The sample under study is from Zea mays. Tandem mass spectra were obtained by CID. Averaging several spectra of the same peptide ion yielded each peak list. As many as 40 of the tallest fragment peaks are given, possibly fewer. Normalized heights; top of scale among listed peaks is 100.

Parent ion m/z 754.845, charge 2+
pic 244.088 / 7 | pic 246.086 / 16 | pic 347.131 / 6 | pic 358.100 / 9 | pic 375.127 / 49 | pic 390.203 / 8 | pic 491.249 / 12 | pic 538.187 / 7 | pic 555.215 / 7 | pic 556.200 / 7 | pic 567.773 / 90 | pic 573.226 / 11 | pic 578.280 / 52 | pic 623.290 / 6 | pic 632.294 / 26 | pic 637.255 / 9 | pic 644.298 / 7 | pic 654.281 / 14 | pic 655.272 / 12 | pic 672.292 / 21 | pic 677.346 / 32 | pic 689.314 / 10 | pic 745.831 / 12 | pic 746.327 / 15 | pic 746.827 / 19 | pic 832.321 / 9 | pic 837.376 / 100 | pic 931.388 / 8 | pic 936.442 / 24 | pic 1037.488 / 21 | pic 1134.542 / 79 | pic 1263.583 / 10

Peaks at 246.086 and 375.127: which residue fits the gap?
The spacing comes out at 129.041. That corresponds to glutamate (E), residue mass 129.043.

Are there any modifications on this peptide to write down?
Yes: carbamidomethylation on C7.

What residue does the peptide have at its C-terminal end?
The residue is arginine (R).

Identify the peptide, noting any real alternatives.
MNEPTVC(cam)VSTTNR
How sure: 99%
Next best: n/a

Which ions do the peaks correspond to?
m/z 244.088: int NE
m/z 246.086: b2
m/z 347.131: a3
m/z 358.100: b3-17
m/z 375.127: b3
m/z 390.203: y3
m/z 491.249: y4
m/z 555.215: b5-18
m/z 556.200: b5-17
m/z 567.773: y10^2
m/z 573.226: b5
m/z 578.280: y5
m/z 623.290: y11-18^2
m/z 632.294: y11^2
m/z 644.298: a6
m/z 654.281: b6-18
m/z 672.292: b6
m/z 677.346: y6
m/z 689.314: y12^2
m/z 745.831: precursor-18^2
m/z 746.327: precursor-17^2
m/z 746.827: precursor-17^2+i
m/z 832.321: b7
m/z 837.376: y7
m/z 931.388: b8
m/z 936.442: y8
m/z 1037.488: y9
m/z 1134.542: y10
m/z 1263.583: y11

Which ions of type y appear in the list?
y3, y4, y5, y6, y7, y8, y9, y10, y11 and y12.

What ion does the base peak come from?
The m/z 837.376 peak is y7, meaning the last 7 residues (CVSTTNR), charge 1+.

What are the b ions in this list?
b2, b3, b5, b6, b7 and b8.

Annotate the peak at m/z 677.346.
The peak at m/z 677.346 is the ion y6, which here means the last 6 residues (VSTTNR), charge 1+.